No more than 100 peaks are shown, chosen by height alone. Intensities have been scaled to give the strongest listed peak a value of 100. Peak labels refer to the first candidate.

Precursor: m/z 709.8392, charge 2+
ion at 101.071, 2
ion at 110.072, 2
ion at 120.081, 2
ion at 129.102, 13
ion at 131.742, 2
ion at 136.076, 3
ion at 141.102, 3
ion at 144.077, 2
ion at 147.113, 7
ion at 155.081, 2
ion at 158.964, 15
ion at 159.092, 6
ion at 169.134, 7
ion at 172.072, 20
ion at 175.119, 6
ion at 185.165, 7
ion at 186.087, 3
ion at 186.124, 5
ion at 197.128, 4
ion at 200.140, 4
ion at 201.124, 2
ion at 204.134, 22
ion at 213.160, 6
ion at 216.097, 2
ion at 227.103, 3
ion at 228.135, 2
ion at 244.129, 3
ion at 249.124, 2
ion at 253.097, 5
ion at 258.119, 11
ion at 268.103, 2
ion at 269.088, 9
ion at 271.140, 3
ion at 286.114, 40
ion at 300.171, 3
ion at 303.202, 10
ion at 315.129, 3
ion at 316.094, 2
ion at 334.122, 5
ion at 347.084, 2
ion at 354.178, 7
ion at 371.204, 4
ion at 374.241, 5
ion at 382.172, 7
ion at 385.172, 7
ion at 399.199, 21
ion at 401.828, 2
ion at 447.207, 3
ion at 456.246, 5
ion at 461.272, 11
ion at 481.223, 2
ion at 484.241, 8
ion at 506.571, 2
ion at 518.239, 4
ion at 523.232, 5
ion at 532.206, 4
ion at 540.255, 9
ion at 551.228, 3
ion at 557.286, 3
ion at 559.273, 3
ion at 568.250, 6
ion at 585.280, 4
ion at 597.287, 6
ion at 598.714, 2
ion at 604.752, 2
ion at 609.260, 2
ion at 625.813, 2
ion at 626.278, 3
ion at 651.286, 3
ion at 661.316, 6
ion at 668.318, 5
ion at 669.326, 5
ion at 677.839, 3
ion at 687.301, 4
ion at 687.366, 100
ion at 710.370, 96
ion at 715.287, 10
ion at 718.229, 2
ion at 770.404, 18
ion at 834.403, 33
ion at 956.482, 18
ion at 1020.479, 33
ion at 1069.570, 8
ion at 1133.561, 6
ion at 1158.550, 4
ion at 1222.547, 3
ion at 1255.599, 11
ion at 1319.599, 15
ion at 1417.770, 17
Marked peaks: 147.113: y1+, 204.134: y2+, 303.202: y3+, 374.241: y4+, 461.272: y5+, 687.366: y7+, 834.403: y8+, 1020.479: y9+, 1133.561: y10+, 172.072: b2+, 286.114: b3+, 399.199: b4+, 585.280: b5+, 129.102: y1-H2O+, 186.124: y2-H2O+, 770.404: y8-CH4SO+, 956.482: y9-CH4SO+, 1069.570: y10-CH4SO+, 268.103: b3-H2O+, 269.088: b3-NH3+, 382.172: b4-NH3+, 568.250: b5-NH3+, 668.318: b6-CH4SO+, 715.287: b6-NH3+, 144.077: a2+, 258.119: a3+, 371.204: a4+, 557.286: a5+, 677.839: parent-CH4SO++, 200.140: NL-CO internal, 227.103: PE internal, 228.135: NL internal, 300.171: LW internal, 334.122: WM(ox) internal, 385.172: PESA internal, 447.207: LWM(ox) internal, 484.241: PESAV internal, 159.092: imm W
First choice: NGNLWM(ox)PESAVGK
Estimated confidence: 99%
Elemental formula: C61H95N17O20S
Calculated monoisotopic mass: 1417.6660 Da
Precursor mass error: -1.5 ppm
Explained intensity: 60%
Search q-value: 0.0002
Observed mass: 1417.664 Da
Order taken from the database: N1-G2, P7-E8

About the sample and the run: The sample under study is from Nitrososphaera viennensis EN76. The sample: strain: EN76; material: membrane fraction; medium: freshwater medium with ammonium chloride and pyruvate; setting: continuous bioreactor culture; extract: n-dodecyl-beta-D-maltoside solubilised membrane proteins, gel bands. The protease here was trypsin. Source instrument: Q Exactive HF. These are deconvoluted peaks, so an ion of higher charge, the precursor included, can appear at its 1+ m/z.